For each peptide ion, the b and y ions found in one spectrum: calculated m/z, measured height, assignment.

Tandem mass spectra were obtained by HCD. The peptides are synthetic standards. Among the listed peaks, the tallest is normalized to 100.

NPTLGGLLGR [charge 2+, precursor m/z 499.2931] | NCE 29
175.119=3 [y1]
212.103=19 [b2]
232.140=9 [y2]
313.151=7 [b3]
343.221=2 [y7++]
345.224=10 [y3]
426.235=1 [b4]
442.272=24 [y9++]
458.309=3 [y4]
515.330=16 [y5]
572.352=100 [y6]
685.436=46 [y7]
786.483=29 [y8]
883.536=3 [y9]

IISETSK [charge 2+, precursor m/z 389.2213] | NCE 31
147.113=22 [y1]
227.175=8 [b2]
234.145=21 [y2]
276.137=2 [y5++]
335.193=27 [y3]
464.235=6 [y4]
551.267=100 [y5]
664.351=56 [y6]

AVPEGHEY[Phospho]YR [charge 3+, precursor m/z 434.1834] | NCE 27
171.113=10 [b2]
175.119=2 [y1]
338.182=2 [y2]
424.160=6 [y5++]
452.671=15 [y6++]
517.192=15 [y7++]
565.719=100 [y8++]
581.212=6 [y3]
710.255=9 [y4]
847.313=3 [y5]
904.335=13 [y6]
1033.377=3 [y7]

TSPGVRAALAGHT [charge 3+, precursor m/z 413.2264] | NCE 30
120.066=11 [y1]
189.087=53 [b2]
257.124=20 [y2]
314.146=9 [y3]
385.183=11 [y4]
398.725=1 [y8++]
448.259=7 [y9++]
476.770=60 [y10++]
498.267=4 [y5]
525.296=100 [y11++]
559.807=7 [b12++]
568.812=7 [y12++]
569.304=5 [y6]
640.341=1 [y7]

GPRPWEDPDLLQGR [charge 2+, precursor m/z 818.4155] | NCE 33
155.081=3 [b2]
175.119=10 [y1]
232.140=4 [y2]
311.183=24 [b3]
360.199=2 [y3]
473.283=2 [y4]
525.736=2 [b9++]
582.278=3 [b10++]
586.367=44 [y5]
638.820=1 [b11++]
663.328=4 [y11++]
723.357=6 [b6]
741.378=6 [y12++]
789.905=2 [y13++]
798.447=100 [y7]
838.384=90 [b7]
913.474=6 [y8]
1042.516=3 [y9]
1050.464=22 [b9]
1163.548=4 [b10]
1228.596=2 [y10]
1276.632=4 [b11]
1325.648=16 [y11]
1461.712=2 [b13]

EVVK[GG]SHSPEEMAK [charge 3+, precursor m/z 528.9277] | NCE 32
147.113=26 [y1]
218.150=20 [y2]
229.118=15 [b2]
328.187=1 [b3]
349.190=16 [y3]
352.668=29 [y6++]
396.184=10 [y7++]
464.713=10 [y8++]
478.233=16 [y4]
508.229=39 [y9++]
554.275=8 [b9++]
607.276=10 [y5]
629.298=82 [y10++]
678.832=100 [y11++]
704.328=81 [y6]
728.367=7 [y12++]
791.360=45 [y7]
928.419=13 [y8]
1015.451=26 [y9]

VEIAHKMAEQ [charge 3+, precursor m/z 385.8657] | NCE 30
147.076=100 [y1]
229.118=44 [b2]
275.653=1 [b5++]
276.119=4 [y2]
342.202=4 [b3]
347.156=2 [y3]
372.179=30 [y6++]
405.221=12 [b7++]
407.697=36 [y7++]
464.239=20 [y8++]
478.197=2 [y4]
528.761=17 [y9++]
550.298=3 [b5]
606.292=22 [y5]
743.350=20 [y6]
809.434=2 [b7]
814.388=25 [y7]

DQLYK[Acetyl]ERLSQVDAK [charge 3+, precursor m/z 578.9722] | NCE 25
218.150=7 [y2]
244.093=32 [b2]
357.177=9 [b3]
458.764=2 [y8++]
523.285=6 [y9++]
608.338=20 [y10++]
689.870=74 [y11++]
746.412=100 [y12++]

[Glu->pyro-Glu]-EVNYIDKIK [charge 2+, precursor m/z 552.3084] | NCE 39
147.113=32 [y1]
211.108=30 [b2]
260.197=27 [y2]
325.151=100 [b3]
388.292=27 [y3]
390.237=6 [y6++]
447.258=3 [y7++]
488.214=21 [b4]
503.319=46 [y4]
601.298=2 [b5]
616.403=46 [y5]
779.466=21 [y6]
893.509=6 [y7]
957.504=2 [b8]

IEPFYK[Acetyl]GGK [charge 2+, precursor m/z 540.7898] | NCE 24
243.134=23 [b2]
261.156=1 [y3]
419.727=100 [y7++]
431.261=1 [y4]
594.325=4 [y5]
741.393=3 [y6]
838.446=51 [y7]
967.488=1 [y8]

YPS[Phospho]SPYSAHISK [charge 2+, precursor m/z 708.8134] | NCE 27
147.113=18 [y1]
234.145=67 [y2]
261.123=46 [b2]
347.229=25 [y3]
428.122=26 [b3]
451.740=44 [y8++]
484.288=18 [y4]
515.154=12 [b4]
535.703=40 [b9++]
555.325=12 [y5]
592.245=8 [b10++]
627.282=70 [y11++]
635.761=14 [b11++]
642.357=25 [y6]
805.420=19 [y7]
902.473=100 [y8]
933.339=6 [b8]
989.505=43 [y9]
1070.398=11 [b9]
1156.503=27 [y10]
1183.482=13 [b10]

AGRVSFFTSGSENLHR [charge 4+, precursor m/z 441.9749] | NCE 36
129.066=2 [b2]
156.593=3 [y2++]
175.119=83 [y1]
213.135=2 [y3++]
270.156=4 [y4++]
285.167=25 [b3]
312.178=73 [y2]
334.677=4 [y5++]
378.193=24 [y6++]
383.206=3 [b7++]
384.235=7 [b4]
406.704=26 [y7++]
425.262=43 [y3]
433.730=2 [b8++]
450.220=25 [y8++]
471.267=48 [b5]
500.744=4 [y9++]
539.305=71 [y4]
618.336=100 [b6]
668.347=37 [y5]
755.379=36 [y6]
765.404=27 [b7]
812.401=67 [y7]
866.452=3 [b8]
899.433=32 [y8]
1000.481=3 [y9]

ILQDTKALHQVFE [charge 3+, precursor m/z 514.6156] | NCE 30
148.060=99 [y1]
227.175=60 [b2]
295.129=100 [y2]
355.234=12 [b3]
394.197=5 [y3]
470.261=11 [b4]
486.269=3 [y8++]
510.795=19 [b9++]
522.256=9 [y4]
536.793=14 [y9++]
571.309=9 [b5]
574.825=88 [b10++]
594.306=10 [y10++]
624.359=36 [b11++]
658.336=45 [y11++]
659.315=18 [y5]
697.893=6 [b12++]
714.878=55 [y12++]
770.441=6 [b7]
772.399=4 [y6]
843.436=7 [y7]
883.525=4 [b8]
971.531=2 [y8]
1020.584=8 [b9]
1072.579=5 [y9]
1187.605=7 [y10]

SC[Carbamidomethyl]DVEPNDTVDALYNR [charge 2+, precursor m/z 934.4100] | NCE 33
175.119=5 [y1]
248.070=25 [b2]
289.162=6 [y2]
363.097=70 [b3]
452.225=12 [y3]
462.165=17 [b4]
565.309=7 [y4]
591.208=7 [b5]
636.346=32 [y5]
639.310=7 [y11++]
751.373=13 [y6]
850.442=7 [y7]
951.489=14 [y8]
1066.516=7 [y9]
1180.559=5 [y10]
1277.612=100 [y11]
1406.655=15 [y12]
1505.723=4 [y13]
1620.750=3 [y14]